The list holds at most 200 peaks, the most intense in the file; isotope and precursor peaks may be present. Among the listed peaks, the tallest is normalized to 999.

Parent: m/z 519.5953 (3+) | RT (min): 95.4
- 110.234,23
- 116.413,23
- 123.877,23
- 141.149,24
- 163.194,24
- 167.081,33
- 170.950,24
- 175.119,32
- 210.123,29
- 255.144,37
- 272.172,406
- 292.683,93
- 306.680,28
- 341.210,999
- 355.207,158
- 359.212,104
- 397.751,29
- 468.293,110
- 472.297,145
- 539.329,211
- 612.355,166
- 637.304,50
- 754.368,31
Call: (tmt)-ELAS(ph)PLALT(ph)PR (prob. 99%)
Mods: a TMT 6/10/11-plex tag on the N-terminus, phosphorylation on S4 and phosphorylation on T9 | Chemical formula: C60[13C]4H112N15[15N]O24P2 | Calculated mass: 1555.7615 Da | Mass error: +1.6 ppm | Explained intensity: 51% | Cleavages seen: 5 of 10 | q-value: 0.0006 | Source protein: Nuclear pore membrane glycoprotein 210 (Nup210, Q9QY81) | Organism: Mus musculus | Observed mass: 1555.764 Da | Residues whose order the peaks leave open: A3-L6, A7-T9
Peak identities: 175.119 y1, 255.144 y2-NH3, 272.172 y2, 355.207 y3-H3PO4, 359.212 b1, 468.293 y4-H3PO4, 472.297 b2, 539.329 y5-H3PO4, 612.355 b4-H3PO4, 637.304 y5

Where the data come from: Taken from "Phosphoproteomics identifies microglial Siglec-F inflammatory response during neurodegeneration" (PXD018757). The material is from Mus musculus. Phosphoproteomics of mouse models of neurodegeneration (CK-p25, 5XFAD, Tau P301S) in hippocampus and cortex, compared with wild-type or control mice. TMT-multiplexed peptides were enriched for phosphotyrosine, MAPK/CDK substrate motifs or global phosphopeptides. Sample conditions: method: TMT labelled, phosphopeptide enrichment, LC-MS/MS. The digestion used trypsin. Fragmentation by HCD.